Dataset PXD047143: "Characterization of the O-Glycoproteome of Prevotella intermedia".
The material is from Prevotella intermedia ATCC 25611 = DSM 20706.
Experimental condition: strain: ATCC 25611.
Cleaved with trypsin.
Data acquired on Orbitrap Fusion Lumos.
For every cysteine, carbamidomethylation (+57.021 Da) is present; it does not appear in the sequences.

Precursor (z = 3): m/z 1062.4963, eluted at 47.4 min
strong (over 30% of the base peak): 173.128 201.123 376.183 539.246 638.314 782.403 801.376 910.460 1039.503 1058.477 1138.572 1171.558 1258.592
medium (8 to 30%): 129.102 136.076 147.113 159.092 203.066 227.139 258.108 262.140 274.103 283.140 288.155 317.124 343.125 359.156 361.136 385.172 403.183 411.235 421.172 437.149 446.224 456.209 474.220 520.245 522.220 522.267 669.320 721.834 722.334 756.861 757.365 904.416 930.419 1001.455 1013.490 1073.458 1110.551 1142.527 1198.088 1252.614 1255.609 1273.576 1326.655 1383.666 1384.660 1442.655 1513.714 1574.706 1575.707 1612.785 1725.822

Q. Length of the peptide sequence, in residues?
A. 29 amino acid residues.

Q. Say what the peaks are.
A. 129.102: y1-H2O+, 136.076: Y immonium, 147.113: y1+, 159.092: W immonium, 173.128: a2+, 201.123: b2+, 203.066: SD internal, 258.108: QE internal, 262.140: y2+, 274.103: SDA internal, 283.140: APGG internal, 288.155: b3+, 317.124: NW[Oxidation] internal, 359.156: y3-NH3+, 376.183: y3+, 385.172: b4-H2O+, 403.183: b4+, 411.235: PGGAK internal, 421.172: GAEY internal, 446.224: a5+, 456.209: b5-H2O+, 474.220: b5+, 522.220: y4-NH3+, 539.246: y4+, 638.314: y5+, 721.834: y12-H2O++, 722.334: y12-H2O++ iso1, 756.861: b15++, 801.376: y6+, 930.419: y7+, 1001.455: y8+, 1013.490: b11+, 1058.477: y9+, 1142.527: b12+, 1171.558: y10+, 1255.609: b13+, 1258.592: y11+, 1383.666: b14+, 1384.660: b14+ iso1, 1442.655: y12-H2O+, 1574.706: y13+, 1575.707: y13+ iso1, 1725.822: b17+

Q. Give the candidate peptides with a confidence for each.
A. SLSDAPGGAKEELQEVNW[Oxidation]SLGAEYVYNDK - fairly confident

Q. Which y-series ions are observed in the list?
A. y1, y2, y3, y4, y5, y6, y7, y8, y9, y10, y11 and y13.